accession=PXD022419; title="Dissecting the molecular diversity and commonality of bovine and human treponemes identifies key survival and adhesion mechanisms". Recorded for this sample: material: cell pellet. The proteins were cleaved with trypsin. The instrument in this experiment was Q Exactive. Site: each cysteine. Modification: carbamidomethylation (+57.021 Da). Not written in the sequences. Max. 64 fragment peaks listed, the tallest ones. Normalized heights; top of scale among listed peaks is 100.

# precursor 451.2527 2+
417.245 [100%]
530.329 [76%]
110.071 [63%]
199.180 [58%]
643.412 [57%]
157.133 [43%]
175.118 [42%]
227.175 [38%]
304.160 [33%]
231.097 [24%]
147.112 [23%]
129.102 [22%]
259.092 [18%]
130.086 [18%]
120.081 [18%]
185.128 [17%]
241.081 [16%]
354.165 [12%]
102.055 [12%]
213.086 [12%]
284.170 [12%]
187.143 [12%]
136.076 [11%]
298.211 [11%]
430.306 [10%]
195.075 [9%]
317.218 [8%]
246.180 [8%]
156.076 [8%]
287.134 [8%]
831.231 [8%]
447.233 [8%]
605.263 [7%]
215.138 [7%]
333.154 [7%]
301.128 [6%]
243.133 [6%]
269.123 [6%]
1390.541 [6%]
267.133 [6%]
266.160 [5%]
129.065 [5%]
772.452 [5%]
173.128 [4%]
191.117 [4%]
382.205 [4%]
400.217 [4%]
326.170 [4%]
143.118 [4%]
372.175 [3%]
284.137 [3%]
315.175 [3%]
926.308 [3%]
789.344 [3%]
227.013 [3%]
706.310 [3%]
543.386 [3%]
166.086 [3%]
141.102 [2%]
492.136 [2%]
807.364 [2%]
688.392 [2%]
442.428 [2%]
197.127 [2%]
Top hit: EELLLER
Match probability: 0.99
Next best: none found
Formula: C39H68N10O14
Calculated mass: 900.4916 Da
Explained intensity: 55%
Cleavages seen: 6 of 6
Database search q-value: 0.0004
Source protein: Uncharacterized AAA domain-containing protein ycf46 (HMPREF9195_01322, A0AA87NQT6)
Residues: 229-235
Precursor neutral mass: 900.491 Da
Order not shown by the fragments: none
Fragment matches: 417.245 y(3), 530.329 y(4), 199.180 internal LL-CO, 643.412 y(5), 175.118 y(1), 227.175 internal LL, 304.160 y(2), 231.097 a(2), 259.092 b(2), 241.081 b(2)-H2O, 354.165 b(3)-H2O, 102.055 a(1), 287.134 y(2)-NH3, 215.138 internal EL-CO, 243.133 internal EL, 772.452 y(6), 400.217 y(3)-NH3, 372.175 b(3)
Looks chimeric with: AFRDDTTILAVK [z=3] - 147.112 y(1), 246.180 y(2), 317.218 y(3), 543.386 y(5), 605.263 b(5), 706.310 b(6), 807.364 b(7)